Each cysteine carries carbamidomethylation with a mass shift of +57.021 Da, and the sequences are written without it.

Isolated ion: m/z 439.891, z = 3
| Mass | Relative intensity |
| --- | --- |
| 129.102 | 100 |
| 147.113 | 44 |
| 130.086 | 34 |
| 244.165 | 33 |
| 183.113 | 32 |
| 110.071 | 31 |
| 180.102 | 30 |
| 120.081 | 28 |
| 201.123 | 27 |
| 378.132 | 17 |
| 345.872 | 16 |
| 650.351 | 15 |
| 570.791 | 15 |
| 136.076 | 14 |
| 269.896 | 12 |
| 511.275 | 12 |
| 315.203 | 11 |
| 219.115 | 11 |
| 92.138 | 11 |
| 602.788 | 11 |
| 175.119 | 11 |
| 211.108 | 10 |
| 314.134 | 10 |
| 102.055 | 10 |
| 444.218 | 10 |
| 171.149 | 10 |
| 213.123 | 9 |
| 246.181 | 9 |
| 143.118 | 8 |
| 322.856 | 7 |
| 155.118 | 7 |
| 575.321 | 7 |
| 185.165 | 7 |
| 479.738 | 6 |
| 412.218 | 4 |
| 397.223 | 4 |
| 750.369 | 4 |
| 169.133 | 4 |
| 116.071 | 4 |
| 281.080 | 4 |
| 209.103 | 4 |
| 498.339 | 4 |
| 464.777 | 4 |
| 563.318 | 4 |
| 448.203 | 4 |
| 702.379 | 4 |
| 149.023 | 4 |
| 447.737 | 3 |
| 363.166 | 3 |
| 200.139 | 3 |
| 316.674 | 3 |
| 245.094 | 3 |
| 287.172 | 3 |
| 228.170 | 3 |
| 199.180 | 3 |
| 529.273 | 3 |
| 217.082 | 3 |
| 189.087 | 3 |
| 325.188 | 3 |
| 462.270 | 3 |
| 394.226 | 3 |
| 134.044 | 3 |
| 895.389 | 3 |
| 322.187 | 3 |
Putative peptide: IM[+15.9949]VAHDM[+15.9949]ELVK (prob. 0.99)
Modified residues: oxidation on M2 and oxidation on M7; Chemical formula: C56H96N14O18S2; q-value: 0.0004; Source protein: GDP-mannose 4,6-dehydratase (gmd, C7G787); Protein positions: 331-341; Neutral mass: 1316.651 Da; Residues the ladder does not order: D6-L9
Interpreted peaks:
m/z 102.055: imm E
m/z 110.071: imm H
m/z 129.102: y1-H2O
m/z 130.086: y1-NH3
m/z 147.113: y1
m/z 228.170: y2-H2O
m/z 246.181: y2
m/z 412.218: y7-CH4SO^2
m/z 444.218: y7^2
m/z 447.737: y8-CH4SO^2
m/z 479.738: y8^2
m/z 529.273: y9^2
m/z 570.791: y10-CH4SO^2
m/z 602.788: y10^2
m/z 750.369: y6

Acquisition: Organism of origin: Roseburia intestinalis L1-82. Mid-exponential cultures; bead-beating lysis, TCA precipitation, SDS-PAGE cut into five slices, in-gel tryptic digestion, C18 ZipTip desalting; nanoLC-MS/MS on Q Exactive; MaxQuant label-free quantification. Enzyme used for proteolysis: trypsin. The fragmentation method was HCD, and the measurements were made on Q Exactive.